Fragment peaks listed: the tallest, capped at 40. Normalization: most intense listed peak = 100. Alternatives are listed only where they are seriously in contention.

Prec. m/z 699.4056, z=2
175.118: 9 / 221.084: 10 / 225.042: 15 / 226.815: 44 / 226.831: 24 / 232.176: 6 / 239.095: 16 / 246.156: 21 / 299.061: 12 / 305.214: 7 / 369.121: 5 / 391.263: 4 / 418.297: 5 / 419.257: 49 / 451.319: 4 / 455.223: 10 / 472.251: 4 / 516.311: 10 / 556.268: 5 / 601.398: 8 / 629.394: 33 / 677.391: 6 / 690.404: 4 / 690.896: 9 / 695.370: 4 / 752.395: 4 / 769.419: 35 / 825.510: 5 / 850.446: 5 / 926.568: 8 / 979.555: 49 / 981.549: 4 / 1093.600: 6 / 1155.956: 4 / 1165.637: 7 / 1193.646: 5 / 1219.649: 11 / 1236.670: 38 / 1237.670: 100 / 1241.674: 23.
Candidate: [+304.2071]-NPIPVTPEAR (prob. 0.99)
Formula: C56[13C]7H105N15[15N]2O18 | Theoretical neutral mass: 1396.7999 Da | Mass error: -2.3 ppm | Backbone bonds with an ion: 7 of 9 | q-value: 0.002 | Order not shown by the fragments: P4-V5, P7-E8
Assignments:
ion	m/z
y(1)	175.118
y(2)	246.156
tag ion	305.214
a(1)	391.263
b(1)	419.257
y(4)-NH3	455.223
y(4)	472.251
b(2)	516.311
y(5)-NH3	556.268
a(3)	601.398
b(3)	629.394
precursor-H2O++	690.404
precursor-NH3++	690.896
y(7)-NH3	752.395
y(7)	769.419
b(5)	825.510
b(6)	926.568
y(9)	979.555

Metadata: The digestion used trypsin. The data come from Orbitrap Fusion Lumos.